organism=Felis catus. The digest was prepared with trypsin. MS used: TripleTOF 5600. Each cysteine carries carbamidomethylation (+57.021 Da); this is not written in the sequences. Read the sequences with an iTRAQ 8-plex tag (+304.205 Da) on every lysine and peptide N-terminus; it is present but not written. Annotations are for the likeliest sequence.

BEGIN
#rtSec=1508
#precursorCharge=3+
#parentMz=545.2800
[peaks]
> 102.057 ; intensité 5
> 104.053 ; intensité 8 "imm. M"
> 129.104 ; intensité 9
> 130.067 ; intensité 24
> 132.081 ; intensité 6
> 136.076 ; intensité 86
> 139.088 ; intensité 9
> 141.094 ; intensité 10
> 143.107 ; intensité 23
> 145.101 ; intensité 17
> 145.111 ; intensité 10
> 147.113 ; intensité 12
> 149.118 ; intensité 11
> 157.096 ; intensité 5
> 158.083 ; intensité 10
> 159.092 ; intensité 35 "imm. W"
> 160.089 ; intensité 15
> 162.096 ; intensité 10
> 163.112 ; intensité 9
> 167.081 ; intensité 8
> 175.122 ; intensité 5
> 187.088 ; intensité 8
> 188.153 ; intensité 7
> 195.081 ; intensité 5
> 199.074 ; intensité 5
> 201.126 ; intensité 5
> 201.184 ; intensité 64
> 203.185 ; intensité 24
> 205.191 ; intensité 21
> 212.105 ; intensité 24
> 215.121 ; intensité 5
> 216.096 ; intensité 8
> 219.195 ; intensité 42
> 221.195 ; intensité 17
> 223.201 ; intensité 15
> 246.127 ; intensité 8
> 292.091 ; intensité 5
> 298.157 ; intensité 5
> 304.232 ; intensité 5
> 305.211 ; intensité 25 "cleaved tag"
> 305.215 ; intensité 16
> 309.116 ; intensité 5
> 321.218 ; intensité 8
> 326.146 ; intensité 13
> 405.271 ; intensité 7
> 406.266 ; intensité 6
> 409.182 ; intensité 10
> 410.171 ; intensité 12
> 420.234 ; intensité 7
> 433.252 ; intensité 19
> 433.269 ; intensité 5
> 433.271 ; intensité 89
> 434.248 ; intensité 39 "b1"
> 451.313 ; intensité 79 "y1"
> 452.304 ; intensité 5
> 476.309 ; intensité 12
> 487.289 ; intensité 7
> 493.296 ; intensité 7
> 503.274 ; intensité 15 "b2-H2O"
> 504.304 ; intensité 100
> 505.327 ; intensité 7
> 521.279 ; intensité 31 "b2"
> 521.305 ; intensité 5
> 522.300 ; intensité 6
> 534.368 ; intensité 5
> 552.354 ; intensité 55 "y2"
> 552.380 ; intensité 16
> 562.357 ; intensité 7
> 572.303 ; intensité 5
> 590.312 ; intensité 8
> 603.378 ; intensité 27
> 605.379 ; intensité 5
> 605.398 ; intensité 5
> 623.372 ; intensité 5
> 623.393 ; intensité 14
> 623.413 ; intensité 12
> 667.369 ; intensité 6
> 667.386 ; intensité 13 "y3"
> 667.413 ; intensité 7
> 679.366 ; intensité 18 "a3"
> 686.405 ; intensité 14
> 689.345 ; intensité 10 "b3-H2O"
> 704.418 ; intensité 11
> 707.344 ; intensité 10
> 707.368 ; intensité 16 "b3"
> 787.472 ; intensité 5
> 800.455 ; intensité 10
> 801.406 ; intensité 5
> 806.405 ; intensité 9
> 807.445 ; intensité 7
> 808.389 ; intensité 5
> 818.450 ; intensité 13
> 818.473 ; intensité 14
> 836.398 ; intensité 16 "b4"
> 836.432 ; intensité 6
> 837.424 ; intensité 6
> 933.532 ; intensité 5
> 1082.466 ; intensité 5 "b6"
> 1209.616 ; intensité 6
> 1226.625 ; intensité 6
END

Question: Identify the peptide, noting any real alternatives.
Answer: ESWEMDTK 99%

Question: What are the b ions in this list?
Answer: b1, b2, b3, b4 and b6.

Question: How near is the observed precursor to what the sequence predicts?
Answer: Calc. m/z 545.2832, error -5.9 ppm.

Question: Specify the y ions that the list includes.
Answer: y1, y2 and y3.